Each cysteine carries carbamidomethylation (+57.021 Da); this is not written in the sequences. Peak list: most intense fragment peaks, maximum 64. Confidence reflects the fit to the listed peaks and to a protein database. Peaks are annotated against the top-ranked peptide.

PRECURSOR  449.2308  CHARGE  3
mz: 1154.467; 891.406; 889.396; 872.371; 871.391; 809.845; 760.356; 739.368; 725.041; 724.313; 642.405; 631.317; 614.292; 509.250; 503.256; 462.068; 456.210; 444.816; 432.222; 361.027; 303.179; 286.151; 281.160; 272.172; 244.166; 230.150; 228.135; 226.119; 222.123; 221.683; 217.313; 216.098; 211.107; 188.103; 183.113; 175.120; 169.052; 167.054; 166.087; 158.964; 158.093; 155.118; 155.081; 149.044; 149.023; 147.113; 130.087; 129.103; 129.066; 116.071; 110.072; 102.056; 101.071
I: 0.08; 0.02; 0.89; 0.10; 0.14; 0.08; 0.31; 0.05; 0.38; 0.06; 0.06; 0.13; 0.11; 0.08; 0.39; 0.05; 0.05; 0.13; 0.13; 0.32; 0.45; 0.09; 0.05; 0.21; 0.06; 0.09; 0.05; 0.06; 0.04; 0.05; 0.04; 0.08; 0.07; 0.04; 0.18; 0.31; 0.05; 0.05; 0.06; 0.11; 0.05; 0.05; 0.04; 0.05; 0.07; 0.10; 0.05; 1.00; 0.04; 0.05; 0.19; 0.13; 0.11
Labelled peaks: 101.071 (imm(Q)) | 102.056 (imm(E)) | 158.093 (y1-NH3) | 175.120 (y1) | 188.103 (internal NT-CO) | 211.107 (b2-NH3) | 216.098 (internal NT) | 228.135 (b2) | 230.150 (internal TK) | 286.151 (y2-NH3) | 303.179 (y2) | 432.222 (y3) | 503.256 (y4) | 509.250 (y8^2) | 614.292 (y5-NH3) | 631.317 (y5) | 760.356 (y6) | 871.391 (y7-H2O) | 872.371 (y7-NH3) | 889.396 (y7)
Best match: LNTKEEQAEQR
Assignment confidence: 99%
Other contenders: none in contention
PTMs: none | Cleavages seen: 9 of 10 | Measured neutral mass: 1344.671 Da | Order not shown by the fragments: L1-N2

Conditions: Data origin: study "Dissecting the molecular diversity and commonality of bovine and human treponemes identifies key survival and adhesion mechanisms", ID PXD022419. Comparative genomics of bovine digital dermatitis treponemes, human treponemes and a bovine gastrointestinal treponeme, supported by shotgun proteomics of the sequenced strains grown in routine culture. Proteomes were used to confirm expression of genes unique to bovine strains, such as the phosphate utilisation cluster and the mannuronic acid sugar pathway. Sample conditions: material: cell pellet. The protease here was trypsin. For these measurements the instrument was Q Exactive.